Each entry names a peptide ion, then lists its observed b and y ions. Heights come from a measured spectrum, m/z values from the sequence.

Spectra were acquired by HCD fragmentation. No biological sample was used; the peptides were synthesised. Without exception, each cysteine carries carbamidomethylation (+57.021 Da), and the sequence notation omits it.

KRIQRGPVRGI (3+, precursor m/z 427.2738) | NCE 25
132.102[45] y1
189.123[101] y2
271.176[56] y5^2
285.203[73] b2
299.687[57] y6^2
341.727[999] b5^2
370.238[239] b6^2
377.738[44] y7^2
441.767[117] y8^2
468.299[123] b8^2
498.309[478] y9^2
541.346[171] y5
598.367[490] y6

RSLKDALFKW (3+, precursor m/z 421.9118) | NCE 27
205.097[527] y1
243.163[84] b4^2
244.140[122] b2
297.176[60] y4^2
300.677[999] b5^2
332.694[22] y5^2
333.192[501] y2
336.195[530] b6^2
357.224[882] b3
390.208[19] y6^2
392.737[182] b7^2
454.255[45] y7^2
466.272[117] b8^2
480.261[634] y3
485.319[659] b4
510.797[7] y8^2
530.319[666] b9^2
554.313[15] y9^2
593.345[375] y4
600.346[298] b5
664.382[274] y5
671.383[148] b6
779.409[252] y6
784.468[215] b7
907.504[9] y7
931.536[288] b8

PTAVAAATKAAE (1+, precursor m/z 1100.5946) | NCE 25
199.108[13] b2
270.145[55] b3
369.213[141] b4
418.230[100] y4
440.250[181] b5
511.287[334] b6
519.277[197] y5
582.325[472] b7
590.314[179] y6
661.352[153] y7
683.372[383] b8
732.389[136] y8
811.467[589] b9
831.457[45] y9
882.504[999] b10
902.494[54] y10
953.541[947] b11
1003.542[17] y11

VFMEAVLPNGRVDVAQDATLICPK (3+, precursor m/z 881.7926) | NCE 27
244.166[113] y2
247.144[251] b2
378.185[62] b3
404.196[140] y3
507.227[38] b4
578.264[140] b5
677.333[123] b6
731.412[45] y6
790.417[58] b7
802.449[65] y7
878.954[52] y16^2
917.476[49] y8
927.481[999] y17^2
984.023[498] y18^2
1033.557[381] y19^2
1069.075[185] y20^2
1133.597[239] y21^2
1199.117[184] y22^2

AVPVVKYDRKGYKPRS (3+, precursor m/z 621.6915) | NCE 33
106.050[32] y1
171.113[140] b2
359.204[32] y3
367.234[29] b4
496.293[115] y8^2
553.807[72] y9^2
635.339[260] y10^2
699.386[523] y11^2
707.383[37] y6
748.920[930] y12^2
798.454[317] y13^2
835.478[54] y7
846.981[999] y14^2

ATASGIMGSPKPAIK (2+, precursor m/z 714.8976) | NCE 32
147.113[193] y1
173.092[177] b2
244.129[28] b3
260.197[79] y2
331.161[89] b4
331.234[30] y3
388.183[195] b5
428.287[586] y4
464.768[101] y9^2
501.258[195] b11^2
501.267[195] b6
521.310[52] y10^2
549.821[128] y11^2
556.382[34] y5
593.337[247] y12^2
628.855[245] y13^2
632.307[48] b7
653.434[375] y6
679.379[89] y14^2
689.329[16] b8
740.466[161] y7
776.361[37] b9
797.488[770] y8
928.528[999] y9
1001.508[13] b11
1041.613[161] y10
1098.634[291] y11
1169.598[24] b13
1185.666[176] y12
1256.703[96] y13
1282.682[48] b14
1357.751[6] y14

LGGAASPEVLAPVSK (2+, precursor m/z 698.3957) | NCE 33
147.113[335] y1
171.113[196] b2
228.134[449] b3
234.145[230] y2
299.171[213] b4
370.208[115] b5
430.266[999] y4
457.241[106] b6
470.279[188] y9^2
501.303[258] y5
614.387[151] y6
713.456[76] y7
842.498[55] y8
939.551[702] y9
1026.583[326] y10
1097.620[94] y11

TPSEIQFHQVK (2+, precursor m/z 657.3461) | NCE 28
147.113[144] y1
199.108[236] b2
246.181[146] y2
286.140[59] b3
374.240[147] y3
393.716[10] y6^2
415.182[242] b4
450.259[51] y7^2
470.730[25] b8^2
511.299[223] y4
514.780[41] y8^2
528.266[133] b5
534.759[238] b9^2
558.296[401] y9^2
584.293[141] b10^2
606.822[999] y10^2
656.325[69] b6
658.367[264] y5
786.426[401] y6
803.393[51] b7
899.510[288] y7
940.452[95] b8
1028.552[157] y8
1068.511[88] b9
1115.584[363] y9
1167.579[90] b10
1212.637[22] y10

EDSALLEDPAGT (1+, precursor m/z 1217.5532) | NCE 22
177.087[1] y2
245.077[2] b2
248.124[3] y3
332.109[5] b3
345.177[369] y4
403.146[38] b4
460.204[333] y5
516.230[249] b5
589.246[197] y6
629.314[394] b6
702.330[264] y7
758.357[382] b7
815.415[139] y8
873.384[999] b8
886.452[30] y9
970.436[31] b9
973.484[29] y10
1041.474[194] b10
1098.495[155] b11

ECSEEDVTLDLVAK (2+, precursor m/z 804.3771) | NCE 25
147.113[155] y1
218.150[342] y2
290.081[420] b2
317.218[195] y3
377.113[100] b3
430.302[174] y4
506.155[65] b4
545.329[278] y5
635.198[77] b5
658.413[241] y6
739.856[64] y13^2
750.225[61] b6
759.461[999] y7
849.293[51] b7
858.529[354] y8
973.556[707] y9
1102.599[679] y10
1231.642[206] y11
1318.674[948] y12

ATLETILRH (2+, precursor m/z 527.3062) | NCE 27
156.077[674] y1
173.092[302] b2
286.176[49] b3
312.178[194] y2
320.200[37] y5^2
384.722[98] y6^2
415.219[116] b4
425.262[379] y3
441.264[856] y7^2
449.771[31] b8^2
491.788[312] y8^2
516.266[66] b5
538.346[351] y4
629.350[37] b6
639.394[999] y5
768.436[984] y6
881.520[588] y7
898.536[515] b8

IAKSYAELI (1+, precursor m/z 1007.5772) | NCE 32
313.223[262] b3
400.255[389] b4
563.319[300] b5
634.356[430] b6
763.398[999] b7
823.456[291] y7
876.483[596] b8
894.493[114] y8